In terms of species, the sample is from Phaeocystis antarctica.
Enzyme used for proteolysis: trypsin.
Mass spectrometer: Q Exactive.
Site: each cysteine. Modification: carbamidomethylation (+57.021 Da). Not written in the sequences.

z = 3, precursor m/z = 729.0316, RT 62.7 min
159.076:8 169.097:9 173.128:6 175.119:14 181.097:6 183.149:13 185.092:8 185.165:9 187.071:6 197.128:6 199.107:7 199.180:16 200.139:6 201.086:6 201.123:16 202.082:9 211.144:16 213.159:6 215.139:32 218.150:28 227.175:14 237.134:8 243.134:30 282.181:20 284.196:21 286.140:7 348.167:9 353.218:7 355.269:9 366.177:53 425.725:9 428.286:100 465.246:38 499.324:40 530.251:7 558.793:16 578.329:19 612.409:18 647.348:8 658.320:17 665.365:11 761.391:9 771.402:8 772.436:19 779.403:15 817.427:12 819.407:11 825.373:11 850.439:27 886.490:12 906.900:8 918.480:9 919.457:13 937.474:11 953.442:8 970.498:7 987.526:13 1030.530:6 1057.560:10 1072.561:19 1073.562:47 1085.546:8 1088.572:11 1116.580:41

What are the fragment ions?
y2 +AK (218.150) | y4 +PL (428.286) | y5 +A (499.324) | y6 +L (612.409) | y7 +C (772.436) | y9 +TN (987.526) | y10 +T (1088.572) | b3 +DIH (366.177) | b4 +V (465.246) | b5 +L (578.329) | b6 +S (665.365) | b7 +N (779.403) | b8 +A (850.439) | b8^2 (425.725) | b9 +S (937.474) | y2-H2O (200.139) | y9-NH3 (970.498) | b3-H2O (348.167) | b6-H2O (647.348) | b7-H2O (761.391) | b9-H2O (919.457) | a2 (201.123) | int AS (159.076) | int AP (169.097) | int PL-CO (183.149) | int VL-CO (185.165) | int SN (202.082) | int PL (211.144) | int VL (213.159) | int HV (237.134) | int LAP (282.181) | int APLA (353.218)

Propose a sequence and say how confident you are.
1. DIHVLSNASCTTNCLAPLAK	99%